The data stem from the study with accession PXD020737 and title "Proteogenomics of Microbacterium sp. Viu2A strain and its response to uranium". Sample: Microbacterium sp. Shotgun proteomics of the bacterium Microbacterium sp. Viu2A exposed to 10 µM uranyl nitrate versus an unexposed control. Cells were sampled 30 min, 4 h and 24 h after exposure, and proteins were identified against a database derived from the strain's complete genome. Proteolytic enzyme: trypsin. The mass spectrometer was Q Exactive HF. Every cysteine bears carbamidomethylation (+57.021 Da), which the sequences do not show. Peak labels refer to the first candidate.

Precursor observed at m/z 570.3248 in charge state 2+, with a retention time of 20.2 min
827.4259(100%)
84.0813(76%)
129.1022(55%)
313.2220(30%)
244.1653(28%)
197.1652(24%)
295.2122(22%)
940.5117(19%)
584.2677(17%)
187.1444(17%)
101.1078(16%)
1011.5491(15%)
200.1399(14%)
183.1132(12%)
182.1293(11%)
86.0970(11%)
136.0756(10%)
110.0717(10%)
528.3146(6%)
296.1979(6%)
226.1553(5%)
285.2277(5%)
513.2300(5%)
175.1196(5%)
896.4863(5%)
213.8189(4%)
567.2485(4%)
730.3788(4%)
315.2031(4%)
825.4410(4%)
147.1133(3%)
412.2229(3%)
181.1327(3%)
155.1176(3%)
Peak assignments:
mz,ion
84.0813,Imm-K-NH3
86.0970,Imm-L/I
101.1078,a1
129.1022,y1-H2O
147.1133,y1
182.1293,b2-H2O
183.1132,b2-NH3
200.1399,b2
226.1553,y2-H2O
244.1653,y2
285.2277,a3
295.2122,b3-H2O
296.1979,b3-NH3
313.2220,b3
315.2031,y3
412.2229,y4-NH3
513.2300,internal PSDVN
528.3146,y5
584.2677,internal PSDVNA
730.3788,y7
825.4410,b8
827.4259,y8
896.4863,b9
940.5117,y9
1011.5491,y10
Possible peptides:
  KALPSDVNAPK, probability 0.99
Modifications: none; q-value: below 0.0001; Protein: 50S ribosomal protein L20 (rplT, A0ACD4B9R3); Location: 115-125